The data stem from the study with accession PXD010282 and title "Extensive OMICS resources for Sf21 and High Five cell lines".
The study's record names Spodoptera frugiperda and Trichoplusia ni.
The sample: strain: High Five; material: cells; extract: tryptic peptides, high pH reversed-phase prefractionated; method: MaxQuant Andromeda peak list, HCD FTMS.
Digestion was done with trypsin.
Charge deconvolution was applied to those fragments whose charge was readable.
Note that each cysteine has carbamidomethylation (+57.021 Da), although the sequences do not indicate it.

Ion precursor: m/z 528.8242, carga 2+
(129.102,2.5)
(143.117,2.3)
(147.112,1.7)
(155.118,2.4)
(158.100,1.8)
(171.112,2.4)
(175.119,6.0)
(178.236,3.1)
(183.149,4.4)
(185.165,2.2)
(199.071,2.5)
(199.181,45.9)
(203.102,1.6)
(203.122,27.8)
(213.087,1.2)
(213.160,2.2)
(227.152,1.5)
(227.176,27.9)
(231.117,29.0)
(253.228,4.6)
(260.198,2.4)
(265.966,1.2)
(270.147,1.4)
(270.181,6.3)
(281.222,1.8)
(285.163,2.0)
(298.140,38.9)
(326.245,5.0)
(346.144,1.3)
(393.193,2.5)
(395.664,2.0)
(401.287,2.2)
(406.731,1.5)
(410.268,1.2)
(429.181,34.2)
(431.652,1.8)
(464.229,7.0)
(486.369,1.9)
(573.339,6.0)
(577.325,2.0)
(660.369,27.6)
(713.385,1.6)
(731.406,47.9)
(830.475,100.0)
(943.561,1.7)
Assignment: LIVASGDIIR
Estimated probability: 99%
Other candidates: nothing close
Mods: none; Elemental formula: C47H85N13O14; Theoretical neutral mass: 1055.6339 Da; Mass error: -0.0 ppm; Intensity explained: 59%; Bond coverage: 7 of 9; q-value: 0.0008
Interpreted peaks:
143.117	int VA-CO
171.112	int VA
175.119	y1
185.165	int IV-CO
199.181	a2
213.160	int IV
227.176	b2
326.245	b3
401.287	y3
406.731	y8-H2O^2+
573.339	y5
660.369	y6
731.406	y7
830.475	y8
943.561	y9